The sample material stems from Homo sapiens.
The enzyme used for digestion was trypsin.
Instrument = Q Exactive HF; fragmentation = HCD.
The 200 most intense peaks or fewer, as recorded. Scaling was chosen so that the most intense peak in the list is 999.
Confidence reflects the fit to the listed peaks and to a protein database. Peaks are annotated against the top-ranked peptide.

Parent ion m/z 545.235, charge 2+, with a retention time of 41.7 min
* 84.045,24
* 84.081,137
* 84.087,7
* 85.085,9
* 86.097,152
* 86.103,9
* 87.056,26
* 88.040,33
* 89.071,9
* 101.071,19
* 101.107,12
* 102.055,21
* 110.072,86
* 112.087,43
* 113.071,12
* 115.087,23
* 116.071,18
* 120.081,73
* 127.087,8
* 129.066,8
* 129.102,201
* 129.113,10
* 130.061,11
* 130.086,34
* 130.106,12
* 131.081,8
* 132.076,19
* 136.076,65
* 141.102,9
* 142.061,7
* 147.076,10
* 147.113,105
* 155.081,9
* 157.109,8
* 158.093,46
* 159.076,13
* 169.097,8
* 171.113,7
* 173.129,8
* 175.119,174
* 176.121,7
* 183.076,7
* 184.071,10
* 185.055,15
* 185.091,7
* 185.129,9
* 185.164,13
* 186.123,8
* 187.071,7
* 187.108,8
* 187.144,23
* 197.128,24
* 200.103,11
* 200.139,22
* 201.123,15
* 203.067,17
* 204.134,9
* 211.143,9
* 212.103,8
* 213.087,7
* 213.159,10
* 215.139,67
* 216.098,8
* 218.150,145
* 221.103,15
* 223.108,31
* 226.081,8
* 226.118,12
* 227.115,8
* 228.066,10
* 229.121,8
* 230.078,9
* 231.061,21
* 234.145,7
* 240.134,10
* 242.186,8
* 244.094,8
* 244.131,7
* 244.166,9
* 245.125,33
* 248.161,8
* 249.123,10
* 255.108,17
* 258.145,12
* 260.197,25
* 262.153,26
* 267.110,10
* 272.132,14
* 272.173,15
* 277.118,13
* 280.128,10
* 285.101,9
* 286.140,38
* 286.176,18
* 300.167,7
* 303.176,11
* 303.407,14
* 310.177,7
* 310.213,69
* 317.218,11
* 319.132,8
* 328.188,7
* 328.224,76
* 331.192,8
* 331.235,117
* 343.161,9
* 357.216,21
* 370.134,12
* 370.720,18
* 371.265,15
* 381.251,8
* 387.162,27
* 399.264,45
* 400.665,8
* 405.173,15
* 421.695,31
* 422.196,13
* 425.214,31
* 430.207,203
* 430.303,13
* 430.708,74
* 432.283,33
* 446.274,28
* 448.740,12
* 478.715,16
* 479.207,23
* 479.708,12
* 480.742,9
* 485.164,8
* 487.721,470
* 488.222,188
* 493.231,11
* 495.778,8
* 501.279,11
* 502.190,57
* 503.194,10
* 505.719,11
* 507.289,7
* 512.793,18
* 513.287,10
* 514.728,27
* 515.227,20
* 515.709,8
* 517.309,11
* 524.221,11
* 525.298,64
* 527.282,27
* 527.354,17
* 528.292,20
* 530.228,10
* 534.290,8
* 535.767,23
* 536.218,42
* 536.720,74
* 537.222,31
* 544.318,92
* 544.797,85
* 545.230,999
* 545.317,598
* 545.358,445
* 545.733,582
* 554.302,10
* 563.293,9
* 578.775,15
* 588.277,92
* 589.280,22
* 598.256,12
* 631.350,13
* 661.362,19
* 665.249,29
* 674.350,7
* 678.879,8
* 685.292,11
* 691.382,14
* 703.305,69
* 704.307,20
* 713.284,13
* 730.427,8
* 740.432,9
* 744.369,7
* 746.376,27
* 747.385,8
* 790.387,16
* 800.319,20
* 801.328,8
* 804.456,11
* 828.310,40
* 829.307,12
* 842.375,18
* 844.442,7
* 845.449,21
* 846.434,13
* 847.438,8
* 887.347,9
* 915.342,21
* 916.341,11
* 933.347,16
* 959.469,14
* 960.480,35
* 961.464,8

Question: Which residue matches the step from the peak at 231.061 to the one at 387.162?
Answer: Here the gap is 156.101, a match for arginine (R) with its residue mass of 156.101.

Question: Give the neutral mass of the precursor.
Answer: The calculation (m/z − 1.00728) × 2 returns 1088.455 Da.

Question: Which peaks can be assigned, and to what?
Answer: a1 at 88.040, imm R-NH3 at 112.087, imm R at 129.113, imm Y at 136.076, y1-H2O at 157.109, y1-NH3 at 158.093, y1 at 175.119, y1 13C at 176.121, a2 at 203.067, b2 at 231.061, y2-NH3 at 245.125, y2 at 262.153, b3-NH3 at 370.134, b3 at 387.162, y6-NH3²⁺ at 421.695, y6-NH3²⁺ 13C at 422.196, y3 at 425.214, y6²⁺ at 430.207, y6²⁺ 13C at 430.708, y7-H2O²⁺ at 478.715, y7-NH3²⁺ at 479.207, y7-NH3²⁺ 13C at 479.708, b4-NH3 at 485.164, y7²⁺ at 487.721, y7²⁺ 13C at 488.222, b4 at 502.190, b4 13C at 503.194, precursor-NH3²⁺ at 536.720, precursor-NH3²⁺ 13C at 537.222, precursor²⁺ at 545.230, precursor²⁺ 13C at 545.733, y4 at 588.277, y4 13C at 589.280, b5 at 665.249, y5-H2O at 685.292, y5 at 703.305, y5 13C at 704.307, a6 at 800.319, a6 13C at 801.328, b6 at 828.310, b6 13C at 829.307, y6-NH3 at 842.375, a7 at 887.347, b7 at 915.342, b7 13C at 916.341

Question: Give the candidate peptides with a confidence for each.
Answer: DDRDYYSR (99%)

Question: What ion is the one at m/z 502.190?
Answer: m/z 502.190 = b4; the first 4 residues (DDRD), charge 1+.

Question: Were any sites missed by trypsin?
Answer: Uncut after R3; total 1.